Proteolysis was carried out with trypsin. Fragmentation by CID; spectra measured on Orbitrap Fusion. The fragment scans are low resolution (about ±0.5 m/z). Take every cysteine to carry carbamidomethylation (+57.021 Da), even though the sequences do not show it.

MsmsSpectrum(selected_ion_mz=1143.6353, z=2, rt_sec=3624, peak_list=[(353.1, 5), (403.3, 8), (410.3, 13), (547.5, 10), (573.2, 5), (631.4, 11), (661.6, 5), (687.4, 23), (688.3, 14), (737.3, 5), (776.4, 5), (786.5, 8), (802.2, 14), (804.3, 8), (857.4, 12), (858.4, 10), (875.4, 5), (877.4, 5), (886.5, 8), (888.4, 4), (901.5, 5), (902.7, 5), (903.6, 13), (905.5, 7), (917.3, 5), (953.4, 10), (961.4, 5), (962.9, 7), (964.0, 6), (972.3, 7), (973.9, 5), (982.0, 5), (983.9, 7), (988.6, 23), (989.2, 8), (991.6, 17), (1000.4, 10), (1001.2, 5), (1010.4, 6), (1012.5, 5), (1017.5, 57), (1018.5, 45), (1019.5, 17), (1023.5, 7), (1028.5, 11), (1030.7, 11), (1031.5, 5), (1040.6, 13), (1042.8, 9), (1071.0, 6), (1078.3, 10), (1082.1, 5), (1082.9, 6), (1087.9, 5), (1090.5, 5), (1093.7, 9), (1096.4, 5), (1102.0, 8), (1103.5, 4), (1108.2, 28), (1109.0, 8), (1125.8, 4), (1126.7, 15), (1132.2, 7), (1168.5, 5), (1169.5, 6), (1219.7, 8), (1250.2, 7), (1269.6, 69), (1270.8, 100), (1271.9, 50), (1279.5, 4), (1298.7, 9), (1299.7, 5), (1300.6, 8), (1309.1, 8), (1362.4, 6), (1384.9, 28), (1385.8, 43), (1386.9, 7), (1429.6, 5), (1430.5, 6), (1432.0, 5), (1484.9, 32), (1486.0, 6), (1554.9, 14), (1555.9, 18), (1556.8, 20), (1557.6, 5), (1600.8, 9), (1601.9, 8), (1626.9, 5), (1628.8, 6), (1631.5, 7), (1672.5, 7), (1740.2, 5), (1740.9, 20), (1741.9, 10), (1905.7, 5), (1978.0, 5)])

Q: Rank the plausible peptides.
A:
1. IKAYANAAVDPAIMGIGPVSATR (99%)

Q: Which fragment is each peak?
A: b5 at 547.5; y7 at 687.4; b8-NH3 at 786.5; y9 at 857.4; y10 at 988.6; b10 at 1017.5; b10 13C at 1018.5; y22-H2O++ at 1078.3; y13 at 1269.6; a13 at 1270.8; b13 at 1298.7; b13 13C at 1299.7; y14 at 1384.9; b14 at 1429.6; b14 13C at 1430.5; y16 at 1554.9